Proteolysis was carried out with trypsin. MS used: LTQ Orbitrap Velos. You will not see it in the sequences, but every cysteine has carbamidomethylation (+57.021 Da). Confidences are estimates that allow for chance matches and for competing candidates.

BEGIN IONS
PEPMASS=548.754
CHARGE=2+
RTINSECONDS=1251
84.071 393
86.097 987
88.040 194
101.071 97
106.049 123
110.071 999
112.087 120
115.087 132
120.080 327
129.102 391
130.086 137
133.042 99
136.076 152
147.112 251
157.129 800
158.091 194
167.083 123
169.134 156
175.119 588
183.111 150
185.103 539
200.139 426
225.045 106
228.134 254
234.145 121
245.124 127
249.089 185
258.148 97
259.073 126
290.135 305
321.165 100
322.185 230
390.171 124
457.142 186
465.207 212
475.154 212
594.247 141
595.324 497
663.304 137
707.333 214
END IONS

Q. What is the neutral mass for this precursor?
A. Neutral mass: 1095.493 Da; formula: (m/z − 1.00728) × 2.

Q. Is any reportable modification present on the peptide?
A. Reportable modification: yes; oxidation on M1.

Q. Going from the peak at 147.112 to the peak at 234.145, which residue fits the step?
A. The separation is 87.033, consistent with serine (S) at residue mass 87.032.

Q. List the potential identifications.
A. M[Oxidation]ELLECASK [99%]

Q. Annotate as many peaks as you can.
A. immonium L/I at 86.097 | y_1-18 at 129.102 | y_1-17 at 130.086 | immonium C(cam) at 133.042 | y_1 at 147.112 | y_2 at 234.145 | a_2 at 249.089 | b_2-18 at 259.073 | b_3 at 390.171 | y_4 at 465.207 | y_5 at 594.247 | y_6 at 707.333